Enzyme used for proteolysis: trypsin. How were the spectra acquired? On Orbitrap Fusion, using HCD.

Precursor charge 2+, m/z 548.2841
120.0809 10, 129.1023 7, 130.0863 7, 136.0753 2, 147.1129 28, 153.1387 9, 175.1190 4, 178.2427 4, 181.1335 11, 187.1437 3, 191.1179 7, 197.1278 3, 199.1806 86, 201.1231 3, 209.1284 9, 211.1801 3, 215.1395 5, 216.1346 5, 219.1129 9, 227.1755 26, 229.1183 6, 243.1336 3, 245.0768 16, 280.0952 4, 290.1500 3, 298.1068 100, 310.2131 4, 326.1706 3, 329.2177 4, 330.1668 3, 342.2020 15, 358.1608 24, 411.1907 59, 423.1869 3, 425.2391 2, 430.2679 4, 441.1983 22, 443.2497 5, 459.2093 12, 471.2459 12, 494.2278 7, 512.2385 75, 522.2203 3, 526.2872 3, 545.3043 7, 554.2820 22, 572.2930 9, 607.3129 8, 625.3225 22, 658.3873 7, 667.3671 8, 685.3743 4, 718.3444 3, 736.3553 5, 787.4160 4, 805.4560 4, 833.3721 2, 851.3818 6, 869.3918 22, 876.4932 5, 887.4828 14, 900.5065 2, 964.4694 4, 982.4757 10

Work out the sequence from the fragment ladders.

Precursor m/z 548.2841 at 2+ works out to 1094.554 Da neutral mass.

Reading the y ions from the C-terminus, with water plus a proton (19.018) as the start:
y1 147.1129: +128.0951 = K
y2 298.1068: +150.9939 = C(+47.98)
y3 411.1907: +113.0839 = L/I
y4 512.2385: +101.0478 = T
y5 625.3225: +113.0840 = L/I
y7 869.3918: +244.0693 = tentatively D + E, or M(+15.99) + P, order unknown
y8 982.4757: +113.0839 = L/I
Subtract the last y ion from the whole peptide (MH+): 113.09 = L/I

The b ions, taken from the N-terminus, build up from a proton (1.007):
b2 227.1755: +226.1682 = possibly L/I + L/I
b3 342.2020: +115.0265 = D
b4 471.2459: +129.0439 = E
b6 685.3743: +214.1284 = tentatively L/I + T, order unknown
Gap from the last b ion to MH+ - H2O: 392.18 = a stretch of undetermined residues

Match = ILDELTLC[Trioxidation]K, mass (calc.) = 1094.553 Da. The ladders do not distinguish L from I.

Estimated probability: 0.90
Explained peaks:
ion	m/z
y1	147.1129
y2	298.1068
y3	411.1907
y4	512.2385
y5	625.3225
y7	869.3918
y8	982.4757
b2	227.1755
b3	342.2020
b4	471.2459
b6	685.3743
y1-H2O	129.1023
y1-NH3	130.0863
y2-H2O	280.0952
y4-H2O	494.2278
y5-H2O	607.3129
y6-H2O	736.3553
y7-H2O	851.3818
y8-H2O	964.4694
b6-H2O	667.3671
a2	199.1806
a4	443.2497
int LT-CO	187.1437
int LT-H2O	197.1278
int LD-CO	201.1231
int LT	215.1395
int LD	229.1183
int EL	243.1336
int DE	245.0768
int LDE	358.1608
int DELT	459.2093